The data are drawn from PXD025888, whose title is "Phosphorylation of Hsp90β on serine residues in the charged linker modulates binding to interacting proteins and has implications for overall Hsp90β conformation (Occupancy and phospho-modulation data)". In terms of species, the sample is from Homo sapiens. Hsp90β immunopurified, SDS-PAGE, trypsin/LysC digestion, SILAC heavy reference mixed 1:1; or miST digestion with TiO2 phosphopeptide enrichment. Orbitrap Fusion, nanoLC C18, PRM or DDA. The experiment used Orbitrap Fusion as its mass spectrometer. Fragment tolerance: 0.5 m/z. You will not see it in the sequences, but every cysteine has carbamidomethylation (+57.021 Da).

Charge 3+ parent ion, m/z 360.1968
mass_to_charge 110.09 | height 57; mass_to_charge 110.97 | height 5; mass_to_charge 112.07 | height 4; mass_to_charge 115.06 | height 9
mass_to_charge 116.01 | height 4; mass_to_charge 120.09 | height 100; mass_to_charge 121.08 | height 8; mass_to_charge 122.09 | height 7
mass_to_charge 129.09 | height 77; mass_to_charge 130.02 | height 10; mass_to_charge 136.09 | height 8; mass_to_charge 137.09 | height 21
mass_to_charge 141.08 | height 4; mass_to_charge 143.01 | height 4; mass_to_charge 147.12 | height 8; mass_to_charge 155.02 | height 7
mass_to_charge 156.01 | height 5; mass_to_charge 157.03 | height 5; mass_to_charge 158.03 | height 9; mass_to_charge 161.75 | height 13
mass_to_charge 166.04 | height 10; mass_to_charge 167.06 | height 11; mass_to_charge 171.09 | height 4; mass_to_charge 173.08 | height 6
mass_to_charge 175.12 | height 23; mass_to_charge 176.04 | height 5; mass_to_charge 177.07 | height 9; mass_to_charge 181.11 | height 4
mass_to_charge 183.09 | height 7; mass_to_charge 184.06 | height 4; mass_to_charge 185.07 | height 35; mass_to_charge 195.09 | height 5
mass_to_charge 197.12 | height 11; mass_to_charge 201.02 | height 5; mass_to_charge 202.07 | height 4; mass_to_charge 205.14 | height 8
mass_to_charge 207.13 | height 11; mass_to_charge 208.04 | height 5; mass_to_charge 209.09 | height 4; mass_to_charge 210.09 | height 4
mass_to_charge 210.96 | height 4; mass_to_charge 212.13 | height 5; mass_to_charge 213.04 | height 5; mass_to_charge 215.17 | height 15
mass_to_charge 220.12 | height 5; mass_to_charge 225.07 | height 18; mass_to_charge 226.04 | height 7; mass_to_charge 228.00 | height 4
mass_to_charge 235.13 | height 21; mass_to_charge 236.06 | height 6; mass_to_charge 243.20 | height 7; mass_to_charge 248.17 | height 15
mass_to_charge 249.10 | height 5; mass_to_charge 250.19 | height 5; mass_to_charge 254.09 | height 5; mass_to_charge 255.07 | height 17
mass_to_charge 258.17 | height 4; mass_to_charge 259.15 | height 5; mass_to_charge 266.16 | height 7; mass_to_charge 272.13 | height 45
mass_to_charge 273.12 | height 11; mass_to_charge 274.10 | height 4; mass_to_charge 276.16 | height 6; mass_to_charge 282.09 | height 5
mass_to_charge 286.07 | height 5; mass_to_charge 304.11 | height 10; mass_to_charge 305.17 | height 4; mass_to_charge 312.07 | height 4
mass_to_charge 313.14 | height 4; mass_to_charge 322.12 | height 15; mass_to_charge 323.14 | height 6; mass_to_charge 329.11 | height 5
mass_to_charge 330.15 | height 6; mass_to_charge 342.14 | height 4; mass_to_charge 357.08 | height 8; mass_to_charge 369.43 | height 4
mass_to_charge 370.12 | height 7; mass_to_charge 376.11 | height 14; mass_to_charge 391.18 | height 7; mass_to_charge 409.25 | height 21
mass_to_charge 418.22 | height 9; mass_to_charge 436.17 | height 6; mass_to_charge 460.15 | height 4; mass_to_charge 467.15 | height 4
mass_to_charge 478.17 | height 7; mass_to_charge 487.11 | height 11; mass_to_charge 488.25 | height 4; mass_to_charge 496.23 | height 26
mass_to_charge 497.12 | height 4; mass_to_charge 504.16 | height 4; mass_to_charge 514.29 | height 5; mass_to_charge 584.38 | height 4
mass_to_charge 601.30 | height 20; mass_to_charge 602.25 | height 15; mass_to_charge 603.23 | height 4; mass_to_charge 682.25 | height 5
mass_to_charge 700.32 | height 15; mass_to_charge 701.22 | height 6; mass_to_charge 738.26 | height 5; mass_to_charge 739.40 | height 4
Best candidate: K[Label:13C(6)15N(2)]ELGFSSHR[Label:13C(6)15N(4)]
Conf.: 0.99
Close rivals: none in contention
Chemical formula: C34[13C]12H73N9[15N]6O14; Error: -0.0 ppm; Bonds covered: 7 of 8; From protein: RNA cytidine acetyltransferase (NAT10, Q9H0A0); Location: 61-69; Precursor neutral mass: 1077.569 Da; Order not fixed by the main ion series: K1-E2
Fragment annotation: 185.07 [y1], 322.12 [y2], 161.75 [y2++], 409.25 [y3], 496.23 [y4], 700.32 [y6], 272.13 [y7+++], 266.16 [b2], 436.17 [b4], 167.06 [y1-H2O], 304.11 [y2-H2O], 248.17 [b2-H2O], 418.22 [b4-H2O], 110.09 [immonium H], 120.09 [immonium F], 497.12 [y4 iso1], 701.22 [y6 iso1]